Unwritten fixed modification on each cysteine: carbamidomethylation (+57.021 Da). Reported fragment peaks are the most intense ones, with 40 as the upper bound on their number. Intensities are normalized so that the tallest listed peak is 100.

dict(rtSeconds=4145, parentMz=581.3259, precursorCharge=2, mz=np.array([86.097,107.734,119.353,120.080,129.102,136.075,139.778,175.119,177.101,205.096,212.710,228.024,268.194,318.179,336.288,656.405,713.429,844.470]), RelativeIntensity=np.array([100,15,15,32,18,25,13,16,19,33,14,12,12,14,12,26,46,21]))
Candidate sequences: {"GFLMGPSLALR": "very strong, 99%"}
Mods: none | Chemical formula: C53H88N14O13S | Monoisotopic mass: 1160.6376 Da | Cleavages seen: 5 of 10 | From protein: adenine phosphoribosyltransferase (ASPBRDRAFT_137653, A0A1L9U4L1) | Protein positions: 102-112 | Protein's organism: Aspergillus brasiliensis | Precursor neutral mass: 1160.637 Da | Residues whose order the peaks leave open: G1-F2, P6-L10
Fragment annotation:
175.12 → y(1)
656.41 → y(6)
713.43 → y(7)
844.47 → y(8)
205.10 → b(2)
318.18 → b(3)
177.10 → a(2)
86.10 → Imm-L/I
120.08 → Imm-F

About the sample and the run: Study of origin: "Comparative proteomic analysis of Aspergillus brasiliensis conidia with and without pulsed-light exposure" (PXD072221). Taxonomy: Aspergillus brasiliensis CBS 101740. Experimental condition: strain: CBS 101740; material: conidia; treatment: pulsed light; dose: 1.24 J/cm2. The peptides come from proteins digested with trypsin. Instrument = Q Exactive HF.